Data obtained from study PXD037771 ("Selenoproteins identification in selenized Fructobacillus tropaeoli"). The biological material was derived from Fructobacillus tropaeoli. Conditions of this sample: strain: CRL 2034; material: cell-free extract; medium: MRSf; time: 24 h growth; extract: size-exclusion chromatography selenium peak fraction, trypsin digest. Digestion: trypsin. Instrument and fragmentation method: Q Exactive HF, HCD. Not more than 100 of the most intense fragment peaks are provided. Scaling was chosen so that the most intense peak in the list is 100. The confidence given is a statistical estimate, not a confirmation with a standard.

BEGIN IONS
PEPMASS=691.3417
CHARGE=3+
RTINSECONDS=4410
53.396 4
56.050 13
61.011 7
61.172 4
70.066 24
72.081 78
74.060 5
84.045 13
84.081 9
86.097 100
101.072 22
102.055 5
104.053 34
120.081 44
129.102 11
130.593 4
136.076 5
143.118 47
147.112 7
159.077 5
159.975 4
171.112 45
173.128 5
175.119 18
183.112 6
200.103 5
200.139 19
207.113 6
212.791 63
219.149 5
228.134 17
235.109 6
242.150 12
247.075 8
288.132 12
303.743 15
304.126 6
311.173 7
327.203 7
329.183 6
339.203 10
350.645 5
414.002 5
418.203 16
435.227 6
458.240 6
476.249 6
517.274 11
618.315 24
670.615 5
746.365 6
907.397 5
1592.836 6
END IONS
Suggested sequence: AVASFVSSFLMDAQTVQDR - 0.99
Elemental formula: C90H142N24O30S
Error: -0.6 ppm
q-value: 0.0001
From protein: Cell surface protein (FTRO_0010670, A0A3F3GY07)
Measured neutral mass: 2071.003 Da
Residues the ladder does not order: A1-V2, V6-Q14, Q17-D18
Annotated peaks:
- 86.097: L/I immonium
- 72.081: V immonium
- 143.118: a2
- 171.112: b2
- 120.081: F immonium
- 104.053: M immonium
- 618.315: y5
- 101.072: Q immonium
- 200.139: internal VQ-CO
- 175.119: y1
- 228.134: internal VQ
- 418.203: y3
- 84.045: Q-NH3 immonium
- 242.150: b3
- 517.274: y4
- 247.075: internal MD
- 311.173: b4-H2O
- 476.249: b5
- 235.109: internal SF
- 458.240: b5-H2O
- 207.113: internal SF-CO
- 329.183: b4
- 159.077: internal AS
- 74.060: T immonium
- 200.103: internal AQ